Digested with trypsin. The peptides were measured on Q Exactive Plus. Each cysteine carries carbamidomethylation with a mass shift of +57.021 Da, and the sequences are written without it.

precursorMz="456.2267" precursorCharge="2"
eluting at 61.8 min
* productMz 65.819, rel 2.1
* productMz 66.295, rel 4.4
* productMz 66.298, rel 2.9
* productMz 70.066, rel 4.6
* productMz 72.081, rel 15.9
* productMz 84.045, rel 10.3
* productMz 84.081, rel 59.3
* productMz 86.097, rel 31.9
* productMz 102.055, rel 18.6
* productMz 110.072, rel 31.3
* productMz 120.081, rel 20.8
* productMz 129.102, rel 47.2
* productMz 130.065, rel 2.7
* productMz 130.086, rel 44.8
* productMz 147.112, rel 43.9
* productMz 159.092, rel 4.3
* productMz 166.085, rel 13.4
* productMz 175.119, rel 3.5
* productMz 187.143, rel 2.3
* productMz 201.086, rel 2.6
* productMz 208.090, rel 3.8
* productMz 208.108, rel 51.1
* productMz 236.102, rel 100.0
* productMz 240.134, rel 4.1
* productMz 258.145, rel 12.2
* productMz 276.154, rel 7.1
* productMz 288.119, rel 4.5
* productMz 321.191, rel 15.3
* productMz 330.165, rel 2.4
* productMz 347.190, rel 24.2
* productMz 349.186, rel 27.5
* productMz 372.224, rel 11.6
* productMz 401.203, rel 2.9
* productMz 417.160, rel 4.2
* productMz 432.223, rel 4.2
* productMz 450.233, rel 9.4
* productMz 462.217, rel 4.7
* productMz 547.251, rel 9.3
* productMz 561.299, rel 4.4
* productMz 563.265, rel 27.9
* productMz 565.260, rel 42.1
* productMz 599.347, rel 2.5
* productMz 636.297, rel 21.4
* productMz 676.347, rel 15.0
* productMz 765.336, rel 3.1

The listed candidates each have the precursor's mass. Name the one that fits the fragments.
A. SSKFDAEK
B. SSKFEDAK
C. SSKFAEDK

A, sequence SSKFDAEK. Match counts for b and y ions: 8 for A, 4 for B and 4 for C.

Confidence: confident, 98%
What each peak is: 84.045 immonium E-H2O, 84.081 immonium K-NH3, 102.055 immonium E, 120.081 immonium F, 129.102 y1-H2O, 130.086 y1-NH3, 147.112 y1, 258.145 y2-H2O, 276.154 y2, 330.165 y3-NH3, 347.190 y3, 432.223 b4-H2O, 450.233 b4, 462.217 y4, 547.251 b5-H2O, 565.260 b5, 636.297 b6, 765.336 b7